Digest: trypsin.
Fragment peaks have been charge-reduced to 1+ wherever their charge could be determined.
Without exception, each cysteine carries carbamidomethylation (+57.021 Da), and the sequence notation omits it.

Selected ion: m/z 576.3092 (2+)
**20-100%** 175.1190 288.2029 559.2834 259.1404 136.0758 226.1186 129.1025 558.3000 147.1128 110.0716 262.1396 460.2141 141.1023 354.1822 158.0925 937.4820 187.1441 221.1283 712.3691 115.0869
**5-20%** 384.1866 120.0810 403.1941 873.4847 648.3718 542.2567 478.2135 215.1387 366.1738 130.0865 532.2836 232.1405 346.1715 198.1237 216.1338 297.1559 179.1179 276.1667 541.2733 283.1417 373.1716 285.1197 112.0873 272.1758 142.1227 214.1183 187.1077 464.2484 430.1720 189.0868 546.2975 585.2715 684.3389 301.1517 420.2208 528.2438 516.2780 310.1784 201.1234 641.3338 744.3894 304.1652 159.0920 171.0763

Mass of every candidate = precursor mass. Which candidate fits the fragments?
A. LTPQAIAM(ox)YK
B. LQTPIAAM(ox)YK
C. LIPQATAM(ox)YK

Best fit: A
Matches (b and y ions) = 7 for A, 4 for B and 3 for C.

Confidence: 99%
Annotation:
129.10  y1-H2O
130.09  y1-NH3
136.08  imm. Y
147.11  y1
187.14  a2
215.14  b2
310.18  y2
464.25  y4-CH4SO
528.24  y4
641.33  y5
648.37  y6-CH4SO
712.37  y6
873.48  y8-CH4SO
937.48  y8